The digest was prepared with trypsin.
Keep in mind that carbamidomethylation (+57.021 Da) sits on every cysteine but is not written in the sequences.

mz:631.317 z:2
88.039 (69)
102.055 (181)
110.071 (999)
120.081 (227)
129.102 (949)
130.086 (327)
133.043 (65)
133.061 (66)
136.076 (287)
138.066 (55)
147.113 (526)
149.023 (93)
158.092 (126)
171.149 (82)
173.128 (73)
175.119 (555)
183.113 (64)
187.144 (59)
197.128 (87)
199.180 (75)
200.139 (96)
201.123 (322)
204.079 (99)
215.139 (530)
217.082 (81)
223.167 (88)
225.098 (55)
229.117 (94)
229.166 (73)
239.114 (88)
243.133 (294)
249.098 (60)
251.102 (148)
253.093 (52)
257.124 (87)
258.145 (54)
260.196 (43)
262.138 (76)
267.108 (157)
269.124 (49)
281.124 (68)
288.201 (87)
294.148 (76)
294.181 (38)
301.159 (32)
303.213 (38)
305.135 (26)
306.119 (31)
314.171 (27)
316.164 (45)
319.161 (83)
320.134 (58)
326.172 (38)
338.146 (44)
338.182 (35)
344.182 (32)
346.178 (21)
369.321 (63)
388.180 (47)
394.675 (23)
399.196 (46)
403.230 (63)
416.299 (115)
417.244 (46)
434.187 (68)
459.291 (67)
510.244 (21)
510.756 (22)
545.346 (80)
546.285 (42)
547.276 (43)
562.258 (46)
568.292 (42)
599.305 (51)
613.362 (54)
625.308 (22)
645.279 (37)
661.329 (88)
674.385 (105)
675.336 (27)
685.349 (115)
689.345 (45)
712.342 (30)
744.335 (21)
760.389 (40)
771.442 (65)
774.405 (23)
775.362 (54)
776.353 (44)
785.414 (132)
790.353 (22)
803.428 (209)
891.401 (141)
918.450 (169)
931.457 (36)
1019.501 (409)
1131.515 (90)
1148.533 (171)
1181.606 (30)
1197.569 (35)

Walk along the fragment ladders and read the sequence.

In neutral form, the 2+ precursor at m/z 631.317 has a mass of 1260.619 Da.

The y ions, taken from the C-terminus, build up from water plus a proton (19.018):
y1 147.113: +128.095 = K
y2 303.213: +156.100 = R
y3 416.299: +113.086 = L/I
y4 545.346: +129.047 = E
y5 674.385: +129.039 = E
y6 803.428: +129.043 = E
y7 918.450: +115.022 = D
y8 1019.501: +101.051 = T
y9 1148.533: +129.032 = E
Difference between MH+ and the last y ion: 113.09 = L/I

Reading the b ions from the N-terminus, with a proton (1.007) as the start:
b2 243.133: +242.126 = a mass that would fit E + L/I, or K + N
b3 344.182: +101.049 = T

The matched sequence, IETDEEELRK, has a theoretical mass of 1260.620 Da. Caveat: nothing in these steps tells L from I.

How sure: 99%
Marked peaks:
129.102 → y1-H2O
215.139 → a2
147.113 → y1
1019.501 → y8
130.086 → y1-NH3
243.133 → b2
803.428 → y6
102.055 → immonium E
1148.533 → y9
918.450 → y7
785.414 → y6-H2O
416.299 → y3
674.385 → y5
1131.515 → y9-NH3
545.346 → y4
88.039 → immonium D
303.213 → y2
326.172 → b3-H2O
344.182 → b3
510.244 → y8++